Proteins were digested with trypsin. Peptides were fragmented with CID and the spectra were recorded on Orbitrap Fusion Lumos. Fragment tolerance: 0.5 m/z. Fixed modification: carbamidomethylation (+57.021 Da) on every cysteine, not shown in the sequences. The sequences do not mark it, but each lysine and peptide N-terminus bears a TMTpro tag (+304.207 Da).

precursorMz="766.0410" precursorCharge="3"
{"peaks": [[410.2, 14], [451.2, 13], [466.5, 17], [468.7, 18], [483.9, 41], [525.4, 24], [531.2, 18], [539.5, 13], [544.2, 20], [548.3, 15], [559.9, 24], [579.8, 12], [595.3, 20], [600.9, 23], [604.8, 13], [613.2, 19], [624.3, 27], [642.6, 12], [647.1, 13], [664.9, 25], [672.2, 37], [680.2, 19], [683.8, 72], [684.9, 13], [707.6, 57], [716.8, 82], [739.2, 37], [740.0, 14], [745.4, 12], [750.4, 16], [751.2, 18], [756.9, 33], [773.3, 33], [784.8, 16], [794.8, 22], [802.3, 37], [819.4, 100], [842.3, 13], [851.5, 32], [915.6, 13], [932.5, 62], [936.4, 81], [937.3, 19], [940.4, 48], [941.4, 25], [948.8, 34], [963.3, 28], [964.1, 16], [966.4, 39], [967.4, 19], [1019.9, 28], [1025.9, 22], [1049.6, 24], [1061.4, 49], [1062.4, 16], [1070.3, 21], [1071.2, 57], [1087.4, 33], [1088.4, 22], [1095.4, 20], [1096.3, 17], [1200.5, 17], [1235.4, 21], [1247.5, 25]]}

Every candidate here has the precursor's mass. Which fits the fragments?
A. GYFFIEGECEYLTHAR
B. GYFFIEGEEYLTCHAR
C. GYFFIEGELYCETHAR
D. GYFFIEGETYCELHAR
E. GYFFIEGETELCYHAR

Candidate C: GYFFIEGELYCETHAR.

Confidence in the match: very high, 99%
Fragment matches:
- 819.4: b4
- 936.4: y7
- 932.5: b5
- 1061.4: b6 or b15++
- 483.9: y4
- 672.2: b3
- 739.2: y12++
- 773.3: y6
- 624.3: b8++
- 1247.5: b8
- 525.4: y8++ or b2
- 1049.6: y8
- 1025.9: b14++
- 1235.4: y10
- 595.3: y5-H2O
- 613.2: y5
- 937.3: y7 isotope
- 468.7: y7++
- 842.3: b11++